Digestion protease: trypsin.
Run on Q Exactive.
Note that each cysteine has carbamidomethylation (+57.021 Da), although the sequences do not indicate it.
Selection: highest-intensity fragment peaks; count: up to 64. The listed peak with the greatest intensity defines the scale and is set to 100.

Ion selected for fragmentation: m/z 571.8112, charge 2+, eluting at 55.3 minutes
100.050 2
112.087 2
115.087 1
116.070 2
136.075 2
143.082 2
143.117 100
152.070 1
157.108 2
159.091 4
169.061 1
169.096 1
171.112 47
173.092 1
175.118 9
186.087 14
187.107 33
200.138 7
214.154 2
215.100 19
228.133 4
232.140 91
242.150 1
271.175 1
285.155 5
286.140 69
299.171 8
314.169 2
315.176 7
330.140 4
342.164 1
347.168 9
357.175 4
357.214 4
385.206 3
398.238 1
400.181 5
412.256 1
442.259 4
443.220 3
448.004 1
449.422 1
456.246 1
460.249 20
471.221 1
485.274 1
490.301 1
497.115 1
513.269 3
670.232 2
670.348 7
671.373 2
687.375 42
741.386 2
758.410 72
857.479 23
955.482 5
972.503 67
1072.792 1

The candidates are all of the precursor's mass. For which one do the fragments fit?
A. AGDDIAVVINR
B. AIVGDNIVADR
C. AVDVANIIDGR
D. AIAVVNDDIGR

C, which is AVDVANIIDGR. b and y ions matched: 2 for A, 4 for B, 12 for C and 3 for D.

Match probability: 0.99
Matched peaks: 112.087 (imm(R-NH3)); 143.117 (a2+); 157.108 (y1-H2O+); 171.112 (b2+); 175.118 (y1+); 186.087 (internal AN); 187.107 (internal VD-CO); 200.138 (internal NI-CO); 215.100 (internal VD); 228.133 (internal NI); 232.140 (y2+); 285.155 (internal VAN); 286.140 (b3+); 299.171 (internal ANI); 314.169 (internal VDV); 330.140 (y3-NH3+); 347.168 (y3+); 357.214 (a4+); 385.206 (b4+); 398.238 (internal VANI); 400.181 (internal DVAN); 412.256 (internal ANII); 443.220 (y4-NH3+); 456.246 (b5+); 460.249 (y4+); 670.348 (y6-NH3+); 687.375 (y6+); 741.386 (y7-NH3+); 758.410 (y7+); 857.479 (y8+); 955.482 (y9-NH3+); 972.503 (y9+)